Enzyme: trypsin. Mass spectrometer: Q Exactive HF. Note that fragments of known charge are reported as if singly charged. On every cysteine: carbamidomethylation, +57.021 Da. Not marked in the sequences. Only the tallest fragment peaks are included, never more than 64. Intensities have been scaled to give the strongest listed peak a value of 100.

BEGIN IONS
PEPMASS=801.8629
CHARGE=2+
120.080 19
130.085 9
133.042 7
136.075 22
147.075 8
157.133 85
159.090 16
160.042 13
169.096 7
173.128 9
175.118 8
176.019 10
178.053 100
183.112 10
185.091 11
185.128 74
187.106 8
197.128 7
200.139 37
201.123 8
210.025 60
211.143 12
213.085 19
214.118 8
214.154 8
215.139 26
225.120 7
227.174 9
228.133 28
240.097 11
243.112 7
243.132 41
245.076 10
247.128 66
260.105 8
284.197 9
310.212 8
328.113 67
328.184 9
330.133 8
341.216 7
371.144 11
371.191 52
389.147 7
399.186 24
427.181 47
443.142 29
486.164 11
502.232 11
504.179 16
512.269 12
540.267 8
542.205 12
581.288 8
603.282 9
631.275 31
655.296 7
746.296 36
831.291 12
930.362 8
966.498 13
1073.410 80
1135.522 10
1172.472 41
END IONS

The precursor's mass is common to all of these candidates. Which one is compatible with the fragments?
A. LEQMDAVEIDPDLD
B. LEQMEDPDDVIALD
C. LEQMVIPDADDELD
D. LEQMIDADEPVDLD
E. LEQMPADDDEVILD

B: LEQMEDPDDVIALD. For the b and y ions, the match counts are 4 for A, 8 for B, 4 for C, 4 for D and 4 for E.

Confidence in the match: 99%
Fragment annotation:
a2	215.139
b2-H2O	225.120
b2	243.132
y2	247.128
int. VIA	284.197
int. DPD	328.113
int. DVI	328.184
b3	371.191
int. EQM	389.147
int. PDDV	427.181
int. DPDD	443.142
b4	502.232
int. PDDVI	540.267
a5	603.282
b5	631.275
b6	746.296
b9	1073.410
b10	1172.472